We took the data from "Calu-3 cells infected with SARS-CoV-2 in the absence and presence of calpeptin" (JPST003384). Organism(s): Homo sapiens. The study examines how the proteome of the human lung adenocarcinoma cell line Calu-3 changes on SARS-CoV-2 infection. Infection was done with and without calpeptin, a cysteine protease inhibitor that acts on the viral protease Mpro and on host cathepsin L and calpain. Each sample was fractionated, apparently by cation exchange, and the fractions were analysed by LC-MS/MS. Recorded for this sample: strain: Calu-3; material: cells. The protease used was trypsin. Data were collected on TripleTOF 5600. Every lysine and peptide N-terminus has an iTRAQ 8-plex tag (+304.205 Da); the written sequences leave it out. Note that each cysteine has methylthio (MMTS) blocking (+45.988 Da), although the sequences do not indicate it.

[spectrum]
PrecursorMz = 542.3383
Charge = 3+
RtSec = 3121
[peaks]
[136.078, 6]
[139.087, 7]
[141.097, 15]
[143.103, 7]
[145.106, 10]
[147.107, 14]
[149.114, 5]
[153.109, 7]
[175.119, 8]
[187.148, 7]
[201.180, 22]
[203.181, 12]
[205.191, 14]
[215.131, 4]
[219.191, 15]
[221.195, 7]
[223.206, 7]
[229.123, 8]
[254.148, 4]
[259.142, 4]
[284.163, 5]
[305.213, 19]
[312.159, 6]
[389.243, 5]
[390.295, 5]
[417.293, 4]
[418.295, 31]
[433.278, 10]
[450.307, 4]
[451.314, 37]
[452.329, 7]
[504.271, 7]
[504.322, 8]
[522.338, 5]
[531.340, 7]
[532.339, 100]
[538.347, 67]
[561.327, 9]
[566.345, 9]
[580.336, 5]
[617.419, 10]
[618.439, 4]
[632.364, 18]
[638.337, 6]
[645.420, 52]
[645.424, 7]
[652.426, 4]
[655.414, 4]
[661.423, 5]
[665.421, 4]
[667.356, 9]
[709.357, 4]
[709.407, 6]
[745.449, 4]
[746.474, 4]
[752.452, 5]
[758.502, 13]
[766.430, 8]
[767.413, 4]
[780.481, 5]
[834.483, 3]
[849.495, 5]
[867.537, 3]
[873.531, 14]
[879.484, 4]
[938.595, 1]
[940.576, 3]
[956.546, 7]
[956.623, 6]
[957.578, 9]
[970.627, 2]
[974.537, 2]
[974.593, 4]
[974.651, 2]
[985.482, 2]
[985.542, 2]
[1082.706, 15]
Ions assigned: 451.31 [y1 +K]; 538.35 [y2 +S]; 418.30 [b1 +L]; 532.34 [b2 +N]; 645.42 [b3 +I]; 758.50 [b4 +L]; 873.53 [b5 +D]; 974.59 [b6 +T]; 849.50 [y5-H2O]; 390.30 [a1]; 617.42 [a3]; 305.21 [intact tag]
Interpretation: LNILDTLSK
Confidence: 99%
Close rivals: n/a
Mods: only the fixed ones | Calculated mass: 1624.0021 Da | Mass error: -5.5 ppm | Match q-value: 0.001 | Organism: Homo sapiens